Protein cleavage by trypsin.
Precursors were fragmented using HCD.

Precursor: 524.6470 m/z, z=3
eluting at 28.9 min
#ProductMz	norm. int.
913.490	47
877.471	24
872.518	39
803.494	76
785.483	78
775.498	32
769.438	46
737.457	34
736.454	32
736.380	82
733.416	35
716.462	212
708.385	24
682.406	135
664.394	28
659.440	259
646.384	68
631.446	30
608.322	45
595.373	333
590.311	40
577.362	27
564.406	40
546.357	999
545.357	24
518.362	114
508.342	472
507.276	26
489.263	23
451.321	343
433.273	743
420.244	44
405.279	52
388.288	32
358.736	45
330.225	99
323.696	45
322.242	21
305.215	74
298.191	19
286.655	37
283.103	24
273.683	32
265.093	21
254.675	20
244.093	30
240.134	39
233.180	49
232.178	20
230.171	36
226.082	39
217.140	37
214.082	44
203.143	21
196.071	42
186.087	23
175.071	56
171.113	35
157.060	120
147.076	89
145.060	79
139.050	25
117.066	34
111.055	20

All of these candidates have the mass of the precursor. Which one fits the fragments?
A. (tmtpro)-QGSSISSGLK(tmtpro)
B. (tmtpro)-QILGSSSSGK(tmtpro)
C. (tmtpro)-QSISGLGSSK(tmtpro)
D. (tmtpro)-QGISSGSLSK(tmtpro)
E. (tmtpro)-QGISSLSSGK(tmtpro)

It's B: (tmtpro)-QILGSSSSGK(tmtpro). The b and y ions that match come to 3 for A, 13 for B, 3 for C, 2 for D and 7 for E.

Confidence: confident, 99%
Marked peaks:
117.07 → internal GS-CO
145.06 → internal GS
147.08 → internal SS-CO
157.06 → internal SS-H2O
171.11 → internal LG
175.07 → internal SS
254.68 → y2++
298.19 → y3++
305.22 → whole tag
405.28 → a1
433.27 → b1
451.32 → y1
508.34 → y2
518.36 → a2
546.36 → b2
577.36 → y3-H2O
595.37 → y3
631.45 → a3
659.44 → b3
664.39 → y4-H2O
682.41 → y4
716.46 → b4
769.44 → y5
775.50 → a5
785.48 → b5-H2O
803.49 → b5
872.52 → b6-H2O
913.49 → y7